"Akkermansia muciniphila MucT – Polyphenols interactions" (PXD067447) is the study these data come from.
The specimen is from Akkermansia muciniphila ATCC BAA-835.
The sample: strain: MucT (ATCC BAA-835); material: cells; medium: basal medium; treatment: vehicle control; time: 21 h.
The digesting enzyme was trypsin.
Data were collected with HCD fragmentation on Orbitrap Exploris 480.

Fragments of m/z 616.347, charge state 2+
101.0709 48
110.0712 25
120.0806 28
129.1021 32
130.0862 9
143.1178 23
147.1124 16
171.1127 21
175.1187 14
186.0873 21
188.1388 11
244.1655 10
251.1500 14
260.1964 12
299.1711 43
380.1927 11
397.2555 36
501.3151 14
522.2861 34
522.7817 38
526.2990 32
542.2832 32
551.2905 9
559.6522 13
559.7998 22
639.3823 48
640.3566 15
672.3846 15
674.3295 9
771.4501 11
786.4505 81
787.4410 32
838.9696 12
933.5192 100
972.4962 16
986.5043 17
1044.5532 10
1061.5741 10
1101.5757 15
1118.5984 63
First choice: IGQFFLEHLK, 99%
Explained intensity: 80%; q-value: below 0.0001; Protein: Peptidase S15 (Amuc_1801, B2UN08); Residues: 350-359; Order taken from the database: none
Assigned peaks:
* 101.07 = Imm-Q
* 110.07 = Imm-H
* 120.08 = Imm-F
* 129.10 = y1-H2O+
* 130.09 = y1-NH3+
* 143.12 = a2+
* 147.11 = y1+
* 171.11 = b2+
* 186.09 = internal GQ
* 251.15 = internal HL
* 260.20 = y2+
* 299.17 = b3+
* 380.19 = internal LEH
* 397.26 = y3+
* 522.29 = y8-H2O++
* 522.78 = y8-NH3++
* 526.30 = y4+
* 551.29 = y9-NH3++
* 559.80 = y9++
* 639.38 = y5+
* 786.45 = y6+
* 933.52 = y7+
* 972.50 = b8+
* 1044.55 = y8-NH3+
* 1061.57 = y8+
* 1101.58 = y9-NH3+
* 1118.60 = y9+